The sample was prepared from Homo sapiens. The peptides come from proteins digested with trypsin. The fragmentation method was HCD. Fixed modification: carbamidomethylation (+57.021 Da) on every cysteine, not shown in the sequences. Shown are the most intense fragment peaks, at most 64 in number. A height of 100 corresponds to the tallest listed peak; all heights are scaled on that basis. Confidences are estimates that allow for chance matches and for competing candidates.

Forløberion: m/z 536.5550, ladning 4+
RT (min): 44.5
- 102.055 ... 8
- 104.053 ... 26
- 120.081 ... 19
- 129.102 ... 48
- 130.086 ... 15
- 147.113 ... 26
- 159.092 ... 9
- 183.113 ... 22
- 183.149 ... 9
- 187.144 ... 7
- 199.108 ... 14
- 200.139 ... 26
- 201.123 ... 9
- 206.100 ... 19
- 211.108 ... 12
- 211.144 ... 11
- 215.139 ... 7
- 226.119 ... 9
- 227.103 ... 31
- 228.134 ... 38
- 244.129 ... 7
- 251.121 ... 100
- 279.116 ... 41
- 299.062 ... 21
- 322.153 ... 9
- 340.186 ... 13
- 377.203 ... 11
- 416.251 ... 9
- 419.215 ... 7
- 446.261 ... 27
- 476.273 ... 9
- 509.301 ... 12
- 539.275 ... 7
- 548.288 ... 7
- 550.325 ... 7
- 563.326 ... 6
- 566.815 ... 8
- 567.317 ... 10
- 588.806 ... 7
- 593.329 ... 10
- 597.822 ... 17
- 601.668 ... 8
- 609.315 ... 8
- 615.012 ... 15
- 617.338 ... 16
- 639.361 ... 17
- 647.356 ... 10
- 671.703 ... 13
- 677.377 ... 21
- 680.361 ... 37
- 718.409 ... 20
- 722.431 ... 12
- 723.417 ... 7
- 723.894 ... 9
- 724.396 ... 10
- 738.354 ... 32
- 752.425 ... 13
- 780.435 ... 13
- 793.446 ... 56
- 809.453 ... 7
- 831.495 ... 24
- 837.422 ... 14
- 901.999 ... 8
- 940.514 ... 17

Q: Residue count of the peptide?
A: The peptide has 19 residues.

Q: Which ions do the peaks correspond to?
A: {"Imm-E": 102.055, "y1-H2O": 129.102, "y1-NH3": 130.086, "y1": 147.113, "a2": 200.139, "b2-NH3": 211.108, "b2": 228.134, "y3": 377.203, "y7(2+)": 416.251, "y4": 476.273, "y9(2+)": 509.301, "y15(3+)": 563.326, "y10(2+)": 566.815, "b5-NH3": 567.317, "y16(3+)": 601.668, "y11(2+)": 617.338, "y17(3+)": 639.361, "y18(3+)": 677.377, "y6": 718.409, "y13(2+)": 723.894, "y13(2+) M+1": 724.396, "y14(2+)": 780.435, "y7": 831.495, "y16(2+)": 901.999}

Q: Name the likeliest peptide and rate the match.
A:
#1 INLDKLNVTDSVINKVTEK, 0.99

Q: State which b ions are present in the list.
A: b2.

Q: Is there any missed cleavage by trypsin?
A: 2, after K5 and K15.

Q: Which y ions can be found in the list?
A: y1, y3, y4, y6, y7, y9, y10, y11, y13, y14, y15, y16, y17 and y18.